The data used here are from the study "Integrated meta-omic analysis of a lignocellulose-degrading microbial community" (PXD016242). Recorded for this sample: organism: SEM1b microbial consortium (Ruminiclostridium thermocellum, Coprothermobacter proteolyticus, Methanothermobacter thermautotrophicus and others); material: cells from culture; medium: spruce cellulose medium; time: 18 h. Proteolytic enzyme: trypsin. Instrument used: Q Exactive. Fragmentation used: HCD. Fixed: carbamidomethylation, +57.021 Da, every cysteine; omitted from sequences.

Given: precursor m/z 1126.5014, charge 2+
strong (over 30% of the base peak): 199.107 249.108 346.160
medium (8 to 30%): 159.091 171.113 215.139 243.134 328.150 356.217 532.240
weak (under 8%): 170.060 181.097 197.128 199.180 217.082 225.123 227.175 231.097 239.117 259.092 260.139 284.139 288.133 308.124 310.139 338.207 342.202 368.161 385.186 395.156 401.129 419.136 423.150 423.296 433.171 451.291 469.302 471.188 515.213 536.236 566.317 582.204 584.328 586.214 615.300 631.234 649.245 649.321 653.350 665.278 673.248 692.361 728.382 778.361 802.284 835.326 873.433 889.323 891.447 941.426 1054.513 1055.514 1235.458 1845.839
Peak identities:
imm. W: 159.091
internal PT-CO: 171.113
internal PT-H2O: 181.097
internal PT: 199.107
internal IL-CO: 199.180
a2: 215.139
internal SE: 217.082
b2-H2O: 225.123
internal IL: 227.175
y2-H2O: 231.097
b2: 243.134
y2: 249.108
internal TW-CO: 260.139
internal WP: 284.139
internal TW: 288.133
internal SGY: 308.124
y3-H2O: 328.150
b3-H2O: 338.207
internal LID: 342.202
y3: 346.160
b3: 356.217
internal TWP: 385.186
internal DSGY: 423.150
b4-H2O: 451.291
b4: 469.302
internal SGYY: 471.188
y4: 532.240
b5-H2O: 566.317
b5: 584.328
b6-H2O: 653.350
b7: 728.382
b8-H2O: 873.433
b8: 891.447
b9: 1054.513
b9 M+1: 1055.514
Potential peptides:
  EILIDSGYYSESDFTWPTE: 99%
Modified residues: none | Calculated monoisotopic mass: 2250.9845 Da | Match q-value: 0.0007 | Source protein: Periplasmic sugar-binding protein (rbsB, B5Y8T2) | Protein's organism: Coprothermobacter proteolyticus | Measured neutral mass: 2250.988 Da